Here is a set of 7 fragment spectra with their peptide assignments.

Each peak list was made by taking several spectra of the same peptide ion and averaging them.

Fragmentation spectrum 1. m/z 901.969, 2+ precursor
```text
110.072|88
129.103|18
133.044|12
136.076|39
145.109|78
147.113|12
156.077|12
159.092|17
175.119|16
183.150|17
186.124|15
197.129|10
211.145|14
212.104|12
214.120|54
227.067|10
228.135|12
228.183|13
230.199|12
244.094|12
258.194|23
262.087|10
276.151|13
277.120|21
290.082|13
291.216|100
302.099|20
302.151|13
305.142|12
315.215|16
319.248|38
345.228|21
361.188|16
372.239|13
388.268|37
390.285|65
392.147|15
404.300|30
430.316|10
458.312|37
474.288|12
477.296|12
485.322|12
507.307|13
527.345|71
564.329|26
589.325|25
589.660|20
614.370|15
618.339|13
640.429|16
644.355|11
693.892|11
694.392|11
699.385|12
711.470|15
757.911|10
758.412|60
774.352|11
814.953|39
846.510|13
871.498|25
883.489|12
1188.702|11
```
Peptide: (itraq4)-LNYTFNLNDSWK(itraq4), strong
Modifications: an iTRAQ 4-plex tag on the N-terminus and an iTRAQ 4-plex tag on K12
Theoretical neutral mass: 1801.9243 Da
What each peak is: imm Y = 136.076; tag ion = 145.109; imm W = 159.092; a1 = 230.199; b1 = 258.194; y1 = 291.216; b2 = 372.239; y2 = 477.296; a3 = 507.307; y3 = 564.329; b4-H2O = 618.339

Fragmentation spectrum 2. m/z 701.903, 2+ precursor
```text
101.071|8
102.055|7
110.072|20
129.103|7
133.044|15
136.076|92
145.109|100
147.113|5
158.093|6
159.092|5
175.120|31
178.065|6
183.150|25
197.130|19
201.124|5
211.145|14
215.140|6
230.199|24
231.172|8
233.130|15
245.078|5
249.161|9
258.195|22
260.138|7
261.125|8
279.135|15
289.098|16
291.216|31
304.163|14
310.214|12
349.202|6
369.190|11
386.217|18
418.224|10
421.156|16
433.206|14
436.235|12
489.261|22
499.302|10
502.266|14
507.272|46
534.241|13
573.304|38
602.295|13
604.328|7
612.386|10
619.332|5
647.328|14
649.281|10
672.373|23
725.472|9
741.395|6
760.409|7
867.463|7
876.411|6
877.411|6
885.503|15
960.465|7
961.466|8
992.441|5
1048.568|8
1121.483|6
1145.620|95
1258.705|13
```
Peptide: (itraq4)-IPYC(cam)LLLPNR, very strong
Modifications: an iTRAQ 4-plex tag on the N-terminus and carbamidomethylation on C4
Theoretical neutral mass: 1401.7924 Da
What each peak is: imm C(cam) = 133.044; imm Y = 136.076; tag ion = 145.109; y1-NH3 = 158.093; y1 = 175.120; a1 = 230.199; b1 = 258.195; y3-NH3 = 369.190; y3 = 386.217; int PYC(cam) = 421.156; y4 = 499.302; int PYC(cam)L = 534.241; y5 = 612.386; int PYC(cam)LL = 647.328; y6 = 725.472; int PYC(cam)LLL = 760.409; y7 = 885.503; y8 = 1048.568; y9 = 1145.620

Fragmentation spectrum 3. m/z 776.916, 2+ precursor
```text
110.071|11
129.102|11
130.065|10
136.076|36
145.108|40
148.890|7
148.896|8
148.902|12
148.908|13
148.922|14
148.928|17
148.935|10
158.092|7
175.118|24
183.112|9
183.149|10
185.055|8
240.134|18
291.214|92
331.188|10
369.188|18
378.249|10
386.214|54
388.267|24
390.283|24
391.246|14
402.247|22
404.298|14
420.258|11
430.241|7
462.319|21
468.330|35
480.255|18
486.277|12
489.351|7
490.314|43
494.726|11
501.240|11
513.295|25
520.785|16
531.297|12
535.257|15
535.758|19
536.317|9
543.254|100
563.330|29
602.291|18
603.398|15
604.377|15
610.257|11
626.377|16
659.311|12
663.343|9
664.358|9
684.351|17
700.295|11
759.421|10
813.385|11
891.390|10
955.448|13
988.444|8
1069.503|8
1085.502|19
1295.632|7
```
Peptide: (itraq4)-IPLPPSW(ox)TDNPR, very strong
Modifications: an iTRAQ 4-plex tag on the N-terminus and oxidation on W7
Theoretical neutral mass: 1551.8167 Da
What each peak is: tag ion = 145.108; y1-NH3 = 158.092; y1 = 175.118; y3-NH3 = 369.188; y3 = 386.214; b3 = 468.330; y8++ = 494.726; y4 = 501.240; y9++ = 543.254; y5 = 602.291; int PPSW(ox)TD = 700.295; y7 = 891.390; y8 = 988.444; y9 = 1085.502; y11 = 1295.632

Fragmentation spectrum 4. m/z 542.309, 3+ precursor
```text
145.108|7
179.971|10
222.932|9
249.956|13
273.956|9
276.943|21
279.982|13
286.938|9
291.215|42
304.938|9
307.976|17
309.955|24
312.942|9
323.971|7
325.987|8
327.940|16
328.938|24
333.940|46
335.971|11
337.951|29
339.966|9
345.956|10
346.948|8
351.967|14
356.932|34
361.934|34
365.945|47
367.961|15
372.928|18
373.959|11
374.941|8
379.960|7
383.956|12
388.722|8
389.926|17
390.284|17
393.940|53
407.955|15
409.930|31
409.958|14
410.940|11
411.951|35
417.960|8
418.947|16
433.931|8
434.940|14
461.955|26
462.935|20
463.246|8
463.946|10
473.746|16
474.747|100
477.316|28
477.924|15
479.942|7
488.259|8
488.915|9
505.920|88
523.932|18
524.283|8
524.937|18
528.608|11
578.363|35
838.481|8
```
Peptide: (itraq4)-K(itraq4)ETEGDVTSVK(itraq4), very strong
Modifications: an iTRAQ 4-plex tag on the N-terminus, an iTRAQ 4-plex tag on K1 and an iTRAQ 4-plex tag on K11
Theoretical neutral mass: 1623.9045 Da
What each peak is: tag ion = 145.108; y1 = 291.215; b4++ = 388.722; y2 = 390.284; b6++ = 474.747; y3 = 477.316; b7++ = 524.283; y4 = 578.363

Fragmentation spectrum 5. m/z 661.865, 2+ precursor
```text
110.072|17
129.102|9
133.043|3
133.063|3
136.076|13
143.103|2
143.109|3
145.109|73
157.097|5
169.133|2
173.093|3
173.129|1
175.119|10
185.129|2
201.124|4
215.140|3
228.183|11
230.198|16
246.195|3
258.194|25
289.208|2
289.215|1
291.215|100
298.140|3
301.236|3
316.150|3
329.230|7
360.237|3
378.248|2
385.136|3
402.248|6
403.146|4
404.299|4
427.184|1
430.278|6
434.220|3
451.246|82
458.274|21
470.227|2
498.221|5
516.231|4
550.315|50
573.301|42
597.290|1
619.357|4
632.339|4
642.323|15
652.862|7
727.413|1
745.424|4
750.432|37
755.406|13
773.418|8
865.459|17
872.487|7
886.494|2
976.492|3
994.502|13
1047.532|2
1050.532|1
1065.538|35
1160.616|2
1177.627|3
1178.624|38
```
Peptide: (itraq4)-LAEDSIVC(cam)K(itraq4), very strong
Modifications: an iTRAQ 4-plex tag on the N-terminus, carbamidomethylation on C8 and an iTRAQ 4-plex tag on K9
Theoretical neutral mass: 1321.7155 Da
What each peak is: imm C(cam) = 133.043; tag ion = 145.109; int SI-CO = 173.129; int SI = 201.124; a1 = 230.198; b1 = 258.194; y1 = 291.215; int DSI-H2O = 298.140; a2 = 301.236; int DSI = 316.150; b2 = 329.230; int AEDS = 403.146; a3 = 430.278; y2-NH3 = 434.220; y2 = 451.246; b3 = 458.274; y3 = 550.315; b4 = 573.301; b5-H2O = 642.323; precursor-H2O++ = 652.862; a6 = 745.424; y5 = 750.432; b6-H2O = 755.406; b6 = 773.418; y6 = 865.459; b7 = 872.487; y7-H2O = 976.492; y7 = 994.502; y8-H2O = 1047.532; y8 = 1065.538

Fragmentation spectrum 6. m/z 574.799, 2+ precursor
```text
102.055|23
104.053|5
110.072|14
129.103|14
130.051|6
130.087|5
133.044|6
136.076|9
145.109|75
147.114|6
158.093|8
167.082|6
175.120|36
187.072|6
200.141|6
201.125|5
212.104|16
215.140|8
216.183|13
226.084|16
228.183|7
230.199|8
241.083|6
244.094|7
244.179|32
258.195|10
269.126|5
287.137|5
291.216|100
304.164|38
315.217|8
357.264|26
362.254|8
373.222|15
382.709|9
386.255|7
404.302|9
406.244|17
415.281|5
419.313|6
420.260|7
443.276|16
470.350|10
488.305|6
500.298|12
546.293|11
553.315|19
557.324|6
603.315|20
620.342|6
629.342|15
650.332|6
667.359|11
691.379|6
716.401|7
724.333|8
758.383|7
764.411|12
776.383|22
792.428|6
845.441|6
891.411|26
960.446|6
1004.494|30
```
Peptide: (itraq4)-IDTEIEER, very strong
Modifications: an iTRAQ 4-plex tag on the N-terminus
Theoretical neutral mass: 1147.5843 Da
What each peak is: imm E = 102.055; tag ion = 145.109; y1-NH3 = 158.093; y1 = 175.120; a1 = 230.199; b1 = 258.195; y2-NH3 = 287.137; y2 = 304.164; b2 = 373.222; y4 = 546.293; b4 = 603.315; b5 = 716.401; y6 = 776.383; b6 = 845.441; y7 = 891.411

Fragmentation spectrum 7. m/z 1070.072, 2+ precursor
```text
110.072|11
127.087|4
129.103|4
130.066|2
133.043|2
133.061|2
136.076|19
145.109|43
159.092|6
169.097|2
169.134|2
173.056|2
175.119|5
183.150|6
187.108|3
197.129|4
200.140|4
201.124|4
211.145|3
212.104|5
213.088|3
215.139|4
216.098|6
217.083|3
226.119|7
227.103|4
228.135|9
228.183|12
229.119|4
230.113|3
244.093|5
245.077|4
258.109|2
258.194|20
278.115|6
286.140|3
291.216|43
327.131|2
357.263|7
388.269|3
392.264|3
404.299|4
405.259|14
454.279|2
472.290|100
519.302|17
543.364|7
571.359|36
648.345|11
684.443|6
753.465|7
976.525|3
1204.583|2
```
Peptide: (itraq4)-IVDVISFMNTNLENNK(itraq4), very strong
Modifications: an iTRAQ 4-plex tag on the N-terminus and an iTRAQ 4-plex tag on K16
Theoretical neutral mass: 2138.1285 Da
What each peak is: tag ion = 145.109; int NL-CO = 200.140; int IS = 201.124; int NT = 216.098; int NL = 228.135; int EN = 244.093; b1 = 258.194; y1 = 291.216; b2 = 357.263; y2 = 405.259; b3-H2O = 454.279; b3 = 472.290; y3 = 519.302; a4 = 543.364; b4 = 571.359; y4 = 648.345; b5 = 684.443; b6-H2O = 753.465; y7 = 976.525; y9-NH3 = 1204.583

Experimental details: The sample was sourced from Plasmodium falciparum. Which fragmentation method? HCD.